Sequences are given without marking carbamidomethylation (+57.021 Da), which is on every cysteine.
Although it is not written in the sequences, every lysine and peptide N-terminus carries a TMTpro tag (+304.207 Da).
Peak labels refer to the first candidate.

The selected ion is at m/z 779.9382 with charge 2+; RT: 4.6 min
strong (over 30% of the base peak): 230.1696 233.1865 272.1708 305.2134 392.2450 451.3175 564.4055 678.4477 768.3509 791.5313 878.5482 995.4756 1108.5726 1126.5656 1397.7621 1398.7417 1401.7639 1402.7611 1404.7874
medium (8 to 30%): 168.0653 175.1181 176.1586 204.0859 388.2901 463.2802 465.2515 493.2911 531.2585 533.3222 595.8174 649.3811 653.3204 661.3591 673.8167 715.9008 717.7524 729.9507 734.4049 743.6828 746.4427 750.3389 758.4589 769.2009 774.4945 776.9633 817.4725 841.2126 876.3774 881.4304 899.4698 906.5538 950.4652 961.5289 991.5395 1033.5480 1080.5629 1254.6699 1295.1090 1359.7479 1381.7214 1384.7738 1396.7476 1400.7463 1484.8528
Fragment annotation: 451.3175 = y1 +K; 564.4055 = y2 +L; 678.4477 = y3 +N; 791.5313 = y4 +L; 906.5538 = y5 +D; 392.2450 = b1 +S; 493.2911 = b2 +T; 653.3204 = b3 +C; 768.3509 = b4 +D; 881.4304 = b5 +L; 995.4756 = b6 +N; 1108.5726 = b7 +L; 774.4945 = y4-NH3; 750.3389 = b4-H2O; 1080.5629 = a7; 305.2134 = whole tag
Rank 1: STCDLNLK
Reliability: very high, 99%
Chemical formula: C54[13C]14H117N13[15N]4O21S
Calculated monoisotopic mass: 1557.8682 Da
Precursor error: -4.1 ppm
Matched intensity: 38%
Cleavages seen: 7 of 7
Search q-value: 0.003
Order taken from the database: none

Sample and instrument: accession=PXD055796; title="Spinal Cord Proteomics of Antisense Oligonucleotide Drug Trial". Sampled organism(s): Homo sapiens. Digestion of the proteins employed trypsin. Data were collected with HCD fragmentation on Orbitrap Astral.